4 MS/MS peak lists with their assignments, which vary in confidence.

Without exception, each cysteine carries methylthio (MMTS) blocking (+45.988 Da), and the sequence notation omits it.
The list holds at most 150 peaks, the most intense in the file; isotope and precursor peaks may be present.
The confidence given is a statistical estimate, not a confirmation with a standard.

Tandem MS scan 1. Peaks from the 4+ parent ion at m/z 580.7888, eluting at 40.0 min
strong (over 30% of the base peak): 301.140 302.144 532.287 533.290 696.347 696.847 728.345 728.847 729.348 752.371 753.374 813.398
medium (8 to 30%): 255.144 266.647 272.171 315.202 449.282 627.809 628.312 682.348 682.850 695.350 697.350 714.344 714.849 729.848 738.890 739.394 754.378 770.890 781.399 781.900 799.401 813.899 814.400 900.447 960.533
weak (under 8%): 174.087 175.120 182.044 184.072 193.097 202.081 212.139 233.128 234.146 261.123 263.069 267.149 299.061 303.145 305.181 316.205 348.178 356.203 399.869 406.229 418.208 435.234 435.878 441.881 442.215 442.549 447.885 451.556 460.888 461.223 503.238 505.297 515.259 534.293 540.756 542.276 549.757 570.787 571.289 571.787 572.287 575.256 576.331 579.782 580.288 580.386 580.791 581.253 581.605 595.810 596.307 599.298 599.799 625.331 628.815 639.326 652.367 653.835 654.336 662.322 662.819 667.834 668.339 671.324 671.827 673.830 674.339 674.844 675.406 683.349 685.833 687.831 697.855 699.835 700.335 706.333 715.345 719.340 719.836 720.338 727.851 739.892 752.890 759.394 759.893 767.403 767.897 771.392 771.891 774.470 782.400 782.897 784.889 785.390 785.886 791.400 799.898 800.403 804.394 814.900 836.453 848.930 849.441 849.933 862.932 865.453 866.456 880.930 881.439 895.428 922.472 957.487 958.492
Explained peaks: y12++ = 682.348; y13++ = 738.890; y14++ = 813.398; b5+ = 532.287; b6+ = 695.350; b12++ = 706.333; y14-H2O++ = 804.394; prec++++ = 580.791; b5+ iso1 = 533.290; b5+ iso2 = 534.293; y12++ iso1 = 682.850; y12++ iso2 = 683.349; y13++ iso1 = 739.394; y13++ iso2 = 739.892; y14++ iso1 = 813.899; y14++ iso2 = 814.400; y14++ iso3 = 814.900
Proposed sequence: LGM(ox)LTYCLFVHASSRGFLDK (0.90)
Modifications: oxidation on M3
Elemental formula: C104H162N26O28S3
Calculated mass: 2319.1214 Da
Intensity explained: 21%
Residues the ladder does not order: L1-T5, F9-A12, S13-K20

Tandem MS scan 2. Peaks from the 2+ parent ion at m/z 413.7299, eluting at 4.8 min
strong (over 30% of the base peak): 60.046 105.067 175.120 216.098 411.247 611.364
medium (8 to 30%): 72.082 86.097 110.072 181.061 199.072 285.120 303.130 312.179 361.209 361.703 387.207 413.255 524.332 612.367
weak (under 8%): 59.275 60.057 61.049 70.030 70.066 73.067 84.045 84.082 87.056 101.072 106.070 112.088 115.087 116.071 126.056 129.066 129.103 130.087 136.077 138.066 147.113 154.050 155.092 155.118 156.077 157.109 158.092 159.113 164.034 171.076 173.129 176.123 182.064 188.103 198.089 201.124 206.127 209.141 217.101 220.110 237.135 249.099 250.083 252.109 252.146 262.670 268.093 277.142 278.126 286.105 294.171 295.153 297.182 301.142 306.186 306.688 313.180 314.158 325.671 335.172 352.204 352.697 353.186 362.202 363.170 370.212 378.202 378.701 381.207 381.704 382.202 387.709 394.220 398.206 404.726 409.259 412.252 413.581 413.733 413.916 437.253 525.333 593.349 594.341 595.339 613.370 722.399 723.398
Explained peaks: -
Proposed sequence: not identified

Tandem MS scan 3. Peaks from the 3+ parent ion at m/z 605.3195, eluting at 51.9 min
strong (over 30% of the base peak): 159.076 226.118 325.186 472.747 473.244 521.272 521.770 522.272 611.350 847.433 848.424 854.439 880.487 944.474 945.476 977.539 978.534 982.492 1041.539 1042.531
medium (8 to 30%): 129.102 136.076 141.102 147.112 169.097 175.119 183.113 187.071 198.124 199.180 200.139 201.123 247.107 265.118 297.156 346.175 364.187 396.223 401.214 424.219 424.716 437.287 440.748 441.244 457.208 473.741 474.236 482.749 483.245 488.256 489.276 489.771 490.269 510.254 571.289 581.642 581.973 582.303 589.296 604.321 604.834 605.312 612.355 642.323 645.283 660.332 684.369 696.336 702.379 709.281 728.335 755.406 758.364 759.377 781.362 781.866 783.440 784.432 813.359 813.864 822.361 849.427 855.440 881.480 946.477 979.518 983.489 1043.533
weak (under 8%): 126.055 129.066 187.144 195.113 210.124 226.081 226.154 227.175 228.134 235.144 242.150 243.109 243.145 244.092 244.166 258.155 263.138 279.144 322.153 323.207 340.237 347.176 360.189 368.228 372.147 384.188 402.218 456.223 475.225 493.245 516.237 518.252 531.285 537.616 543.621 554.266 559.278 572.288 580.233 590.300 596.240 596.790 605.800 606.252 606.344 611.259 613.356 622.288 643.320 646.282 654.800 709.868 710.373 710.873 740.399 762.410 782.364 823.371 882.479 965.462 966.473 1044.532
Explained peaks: y1+ = 147.112; y4+ = 493.245; y5+ = 622.288; y7+ = 847.433; y7++ = 424.219; y8+ = 944.474; y8++ = 472.747; y9+ = 1041.539; y9++ = 521.272; y12++ = 709.868; y15+++ = 581.642; b2+ = 169.097; b3+ = 297.156; b4+ = 396.223; b6+ = 660.332; y1-H2O+ = 129.102; y2-H2O+ = 200.139; y2-NH3+ = 201.123; y3-H2O+ = 347.176; y8-CH4SO+ = 880.487; y8-CH4SO++ = 440.748; y9-CH4SO+ = 977.539; y9-CH4SO++ = 489.276; b3-H2O+ = 279.144; b6-H2O+ = 642.323; b7-H2O+ = 755.406; a2+ = 141.102; a4+ = 368.228; int PPK = 323.207; int PQV = 325.186; int VYT-H2O = 346.175; int VYT = 364.187; int PQVYT = 589.296; int PQVYTI = 702.379; imm(Y) = 136.076; y8++ iso1 = 473.244; y8++ iso2 = 473.741; y9++ iso1 = 521.770; y9++ iso2 = 522.272; y15+++ iso1 = 581.973; y15+++ iso2 = 582.303; int PQVYT iso1 = 590.300; y12++ iso1 = 710.373; y12++ iso2 = 710.873; y9-CH4SO+ iso1 = 978.534
Proposed sequence: APQVYTIPPPKEQM(ox)AK (0.99)
Modifications: oxidation on M14
Elemental formula: C82H132N20O24S
Calculated mass: 1812.9444 Da
Intensity explained: 44%
Residues the ladder does not order: Y5-T6, P10-K11, Q13-A15

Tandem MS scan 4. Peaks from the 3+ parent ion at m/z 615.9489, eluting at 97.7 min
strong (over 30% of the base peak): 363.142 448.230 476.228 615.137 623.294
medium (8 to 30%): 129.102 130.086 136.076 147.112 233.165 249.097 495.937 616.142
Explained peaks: y1+ = 147.112; b2+ = 249.097; b3+ = 363.142; b4+ = 476.228; b5+ = 623.294; y1-H2O+ = 129.102; y1-NH3+ = 130.086; a4+ = 448.230
Proposed sequence: (pyro)-QHNIFLDQM(ox)TIDEDK (0.90)
Modifications: cyclisation to pyroglutamate on the N-terminus and oxidation on M9
Elemental formula: C79H120N20O29S
Calculated mass: 1844.8251 Da
Intensity explained: 75%
Residues the ladder does not order: Q1-H2, L6-D14

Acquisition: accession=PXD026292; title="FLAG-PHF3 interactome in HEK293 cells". The material is from Homo sapiens. The study identifies PHF3 as a reader of the phosphorylated RNA polymerase II C-terminal domain and a regulator of transcription and mRNA stability. This dataset maps the PHF3 interactome: FLAG-tagged PHF3 was transiently expressed in HEK293T cells and immunoprecipitated with anti-FLAG beads, with empty-vector immunoprecipitations as controls, across several independent experiments. Sample details: strain: HEK293T; material: cells (anti-FLAG immunoprecipitate); treatment: empty vector control; time: 48 h after transfection; extract: glycine eluate, trypsin digest. Proteins were cut into peptides with trypsin. Fragmentation: HCD; instrument: Q Exactive.